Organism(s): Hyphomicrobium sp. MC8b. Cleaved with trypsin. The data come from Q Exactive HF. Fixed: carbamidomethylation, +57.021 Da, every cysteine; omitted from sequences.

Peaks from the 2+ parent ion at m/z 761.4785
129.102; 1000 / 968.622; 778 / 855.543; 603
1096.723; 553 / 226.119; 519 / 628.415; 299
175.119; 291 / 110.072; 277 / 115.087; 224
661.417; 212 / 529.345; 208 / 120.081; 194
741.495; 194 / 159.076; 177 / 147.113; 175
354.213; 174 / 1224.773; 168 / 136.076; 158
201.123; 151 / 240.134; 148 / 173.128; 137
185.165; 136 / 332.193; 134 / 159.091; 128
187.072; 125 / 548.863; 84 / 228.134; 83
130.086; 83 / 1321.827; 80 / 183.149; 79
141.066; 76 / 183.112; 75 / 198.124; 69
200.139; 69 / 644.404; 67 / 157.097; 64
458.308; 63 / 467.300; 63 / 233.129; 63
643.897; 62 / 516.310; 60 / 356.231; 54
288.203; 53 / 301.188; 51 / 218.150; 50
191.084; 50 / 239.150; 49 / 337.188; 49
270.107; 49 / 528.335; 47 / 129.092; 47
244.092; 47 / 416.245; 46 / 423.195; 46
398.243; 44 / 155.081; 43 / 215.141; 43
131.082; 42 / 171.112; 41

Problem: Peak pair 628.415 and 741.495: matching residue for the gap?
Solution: Observed difference: 113.080. Matching residue: leucine or isoleucine (L/I). Residue mass: 113.084.

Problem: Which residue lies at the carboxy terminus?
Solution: Residue: arginine (R).

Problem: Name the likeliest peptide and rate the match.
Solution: ISPQKLNLVAGLIR (0.99)

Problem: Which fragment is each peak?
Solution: 171.112: int VA, 173.128: a2, 175.119: y1, 183.112: b2-H2O, 198.124: int PQ-CO, 200.139: int LN-CO, 201.123: b2, 226.119: int PQ, 228.134: int LN, 288.203: y2, 354.213: int PQK, 356.231: int KLN, 398.243: int NLVA, 458.308: y4, 467.300: int PQKL, 529.345: y5, 548.863: y10(2+), 628.415: y6, 661.417: y12(2+), 741.495: y7, 855.543: y8, 968.622: y9, 1096.723: y10, 1224.773: y11, 1321.827: y12

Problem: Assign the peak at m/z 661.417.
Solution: m/z 661.417, ion y12(2+), the last 12 residues (PQKLNLVAGLIR), charge 2+.